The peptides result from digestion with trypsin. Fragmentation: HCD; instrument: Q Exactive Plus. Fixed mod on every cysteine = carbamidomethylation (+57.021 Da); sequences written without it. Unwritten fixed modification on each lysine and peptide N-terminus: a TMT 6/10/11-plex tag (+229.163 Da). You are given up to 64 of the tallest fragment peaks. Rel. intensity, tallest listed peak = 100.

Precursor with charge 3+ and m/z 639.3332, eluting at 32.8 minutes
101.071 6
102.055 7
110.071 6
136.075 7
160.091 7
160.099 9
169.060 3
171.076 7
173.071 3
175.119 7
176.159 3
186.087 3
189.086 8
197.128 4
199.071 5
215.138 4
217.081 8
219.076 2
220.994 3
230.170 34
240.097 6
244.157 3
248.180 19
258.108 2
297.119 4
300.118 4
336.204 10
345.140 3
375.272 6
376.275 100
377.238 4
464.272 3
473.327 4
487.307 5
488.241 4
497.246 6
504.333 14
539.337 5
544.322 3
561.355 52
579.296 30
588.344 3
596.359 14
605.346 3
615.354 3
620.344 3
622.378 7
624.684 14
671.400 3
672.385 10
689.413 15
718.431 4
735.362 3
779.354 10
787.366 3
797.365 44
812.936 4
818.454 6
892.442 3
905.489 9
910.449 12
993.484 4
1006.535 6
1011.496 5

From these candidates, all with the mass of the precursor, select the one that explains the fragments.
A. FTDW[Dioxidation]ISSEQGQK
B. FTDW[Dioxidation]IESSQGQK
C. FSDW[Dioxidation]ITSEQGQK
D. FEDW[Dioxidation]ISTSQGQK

C
The b and y ions that match come to 8 for A, 5 for B, 13 for C and 5 for D.

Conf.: 0.90
Assignments: 101.07 (imm(Q)); 102.06 (imm(E)); 171.08 (internal TS-18); 186.09 (internal QG); 189.09 (internal TS); 197.13 (internal IT-18); 199.07 (internal SE-18); 215.14 (internal IT); 217.08 (internal SE); 230.17 (intact tag); 240.10 (internal EQ-18); 244.16 (y2-17(2+)); 258.11 (internal EQ); 345.14 (internal SEQ); 376.28 (y1); 377.24 (b1); 464.27 (b2); 487.31 (y2-17); 504.33 (y2); 544.32 (y3-17); 561.36 (y3); 579.30 (b3); 671.40 (y4-18); 672.39 (y4-17); 689.41 (y4); 779.35 (b4-18); 797.37 (b4); 818.45 (y5); 892.44 (b5-18); 905.49 (y6); 910.45 (b5); 993.48 (b6-18); 1006.54 (y7); 1011.50 (b6)